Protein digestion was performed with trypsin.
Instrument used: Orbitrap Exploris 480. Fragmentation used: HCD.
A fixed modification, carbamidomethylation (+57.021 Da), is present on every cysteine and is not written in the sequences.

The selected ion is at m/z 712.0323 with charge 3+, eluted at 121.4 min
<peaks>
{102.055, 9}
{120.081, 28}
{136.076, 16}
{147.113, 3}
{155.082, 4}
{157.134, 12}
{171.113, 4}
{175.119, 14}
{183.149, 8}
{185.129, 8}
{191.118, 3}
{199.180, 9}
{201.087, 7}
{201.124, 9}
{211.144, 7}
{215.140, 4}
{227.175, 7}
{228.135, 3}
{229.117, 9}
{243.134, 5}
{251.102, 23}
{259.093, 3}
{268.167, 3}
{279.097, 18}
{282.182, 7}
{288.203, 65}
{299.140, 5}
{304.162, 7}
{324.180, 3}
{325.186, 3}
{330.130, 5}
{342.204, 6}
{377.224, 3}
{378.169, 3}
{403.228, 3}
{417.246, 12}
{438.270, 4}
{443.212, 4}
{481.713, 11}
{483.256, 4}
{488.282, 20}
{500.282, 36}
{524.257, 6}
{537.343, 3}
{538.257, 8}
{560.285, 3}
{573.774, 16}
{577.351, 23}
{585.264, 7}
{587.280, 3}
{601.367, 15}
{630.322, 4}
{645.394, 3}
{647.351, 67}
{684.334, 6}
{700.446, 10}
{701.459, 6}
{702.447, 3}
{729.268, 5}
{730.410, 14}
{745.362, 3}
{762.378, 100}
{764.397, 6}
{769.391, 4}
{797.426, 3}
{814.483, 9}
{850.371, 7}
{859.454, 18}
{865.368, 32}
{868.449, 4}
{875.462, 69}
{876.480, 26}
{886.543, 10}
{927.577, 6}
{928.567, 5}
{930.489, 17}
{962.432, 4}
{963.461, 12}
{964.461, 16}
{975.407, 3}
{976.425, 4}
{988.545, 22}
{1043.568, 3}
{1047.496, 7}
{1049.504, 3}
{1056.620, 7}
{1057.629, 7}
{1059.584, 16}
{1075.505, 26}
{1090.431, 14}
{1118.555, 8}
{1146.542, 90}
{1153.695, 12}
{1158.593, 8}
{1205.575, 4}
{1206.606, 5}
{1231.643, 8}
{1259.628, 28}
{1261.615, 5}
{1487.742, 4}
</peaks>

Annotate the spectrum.
102.055: immonium E, 120.081: immonium F, 136.076: immonium Y, 157.134: int LA-CO, 175.119: y_1, 183.149: int PL-CO, 185.129: int LA, 199.180: int IL-CO, 201.124: int LD-CO, 211.144: int PL, 227.175: int IL, 229.117: int LD, 251.102: a_2, 279.097: b_2, 282.182: int PLA, 288.203: y_2, 324.180: y_5++, 342.204: int ILD, 378.169: b_3, 403.228: y_3, 481.713: b_8++, 483.256: y_4-NH3, 500.282: y_4, 538.257: b_9++, 573.774: b_10++, 630.322: b_11++, 647.351: y_5, 762.378: y_6, 865.368: b_7, 875.462: y_7, 988.545: y_8, 1059.584: y_9, 1075.505: b_9, 1118.555: a_10, 1146.542: b_10, 1259.628: b_11, 1487.742: b_13

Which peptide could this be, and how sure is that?
DYVSRDEPLAILDFPDIR (firm, 99%)
Likely also present: YYGGCQFVDIAEELAIER/3 at m/z 711.67, with 304.162: y_2, 417.246: y_3, 488.282: y_4, 601.367: y_5, 729.268: b_6, 730.410: y_6, 859.454: y_7, 930.489: y_8, 975.407: b_8, 1043.568: y_9, 1090.431: b_9, 1158.593: y_10